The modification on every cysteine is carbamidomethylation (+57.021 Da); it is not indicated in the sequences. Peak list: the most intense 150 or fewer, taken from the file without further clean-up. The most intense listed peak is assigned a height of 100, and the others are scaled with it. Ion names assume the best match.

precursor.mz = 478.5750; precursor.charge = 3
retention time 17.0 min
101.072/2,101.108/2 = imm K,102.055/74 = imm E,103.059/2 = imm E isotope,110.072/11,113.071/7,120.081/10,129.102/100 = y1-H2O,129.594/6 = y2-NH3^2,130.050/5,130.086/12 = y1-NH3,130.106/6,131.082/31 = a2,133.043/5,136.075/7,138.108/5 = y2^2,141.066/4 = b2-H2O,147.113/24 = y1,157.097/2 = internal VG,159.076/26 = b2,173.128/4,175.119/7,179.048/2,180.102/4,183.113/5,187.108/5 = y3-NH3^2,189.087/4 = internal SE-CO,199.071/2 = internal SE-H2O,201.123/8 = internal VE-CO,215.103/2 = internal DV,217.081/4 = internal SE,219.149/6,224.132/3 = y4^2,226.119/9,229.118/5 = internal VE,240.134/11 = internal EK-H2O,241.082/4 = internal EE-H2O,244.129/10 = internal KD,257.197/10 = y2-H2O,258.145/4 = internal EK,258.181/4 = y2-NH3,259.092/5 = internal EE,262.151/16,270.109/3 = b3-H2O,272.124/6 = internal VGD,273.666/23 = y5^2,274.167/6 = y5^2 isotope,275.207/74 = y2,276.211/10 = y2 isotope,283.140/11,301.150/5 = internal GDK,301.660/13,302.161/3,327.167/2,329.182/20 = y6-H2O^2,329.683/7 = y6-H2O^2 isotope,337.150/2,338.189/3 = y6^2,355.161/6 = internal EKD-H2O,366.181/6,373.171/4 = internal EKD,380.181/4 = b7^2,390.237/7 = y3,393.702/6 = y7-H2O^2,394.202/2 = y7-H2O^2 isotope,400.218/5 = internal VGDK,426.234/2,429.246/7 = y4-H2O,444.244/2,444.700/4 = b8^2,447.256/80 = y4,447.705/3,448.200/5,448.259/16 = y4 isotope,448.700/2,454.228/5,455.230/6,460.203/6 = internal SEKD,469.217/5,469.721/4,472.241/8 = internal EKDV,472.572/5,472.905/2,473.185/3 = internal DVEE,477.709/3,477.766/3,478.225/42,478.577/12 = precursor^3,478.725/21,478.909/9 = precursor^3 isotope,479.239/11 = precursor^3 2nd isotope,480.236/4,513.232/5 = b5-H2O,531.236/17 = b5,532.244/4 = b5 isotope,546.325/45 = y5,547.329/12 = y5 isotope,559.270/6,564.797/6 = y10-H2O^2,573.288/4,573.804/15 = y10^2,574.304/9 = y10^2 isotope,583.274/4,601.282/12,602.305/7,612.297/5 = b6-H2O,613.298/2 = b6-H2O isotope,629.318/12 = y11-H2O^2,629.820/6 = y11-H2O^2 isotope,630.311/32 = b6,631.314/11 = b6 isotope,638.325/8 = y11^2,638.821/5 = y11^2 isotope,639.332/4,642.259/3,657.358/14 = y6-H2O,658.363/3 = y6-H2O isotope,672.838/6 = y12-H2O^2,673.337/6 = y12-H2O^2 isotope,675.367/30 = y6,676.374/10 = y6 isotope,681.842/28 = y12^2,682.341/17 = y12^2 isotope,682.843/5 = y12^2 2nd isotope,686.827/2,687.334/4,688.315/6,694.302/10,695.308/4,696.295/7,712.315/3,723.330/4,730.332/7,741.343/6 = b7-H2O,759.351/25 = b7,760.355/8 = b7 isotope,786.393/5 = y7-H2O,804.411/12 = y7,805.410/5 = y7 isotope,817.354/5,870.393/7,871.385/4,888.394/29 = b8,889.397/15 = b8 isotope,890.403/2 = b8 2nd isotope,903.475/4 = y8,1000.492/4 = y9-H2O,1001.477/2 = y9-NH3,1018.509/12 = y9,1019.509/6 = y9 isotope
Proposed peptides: {"ASEKDVEEVGDKK": "99%"}
Precursor error: -1.0 ppm | Explained intensity: 76% | Cleavages seen: 12 of 12 | Species: Giardia intestinalis | Measured neutral mass: 1432.703 Da | Order taken from the database: none

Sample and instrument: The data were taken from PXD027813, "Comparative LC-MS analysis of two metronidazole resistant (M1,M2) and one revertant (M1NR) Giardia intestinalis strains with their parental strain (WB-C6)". organism=Giardia lamblia ATCC 50803. Sample conditions: material: trophozoite cells; medium: TYI-S-33; strain: WB-C6; genotype: parental, metronidazole sensitive. The proteins had been digested by trypsin. Instrument = Q Exactive Plus; fragmentation = HCD.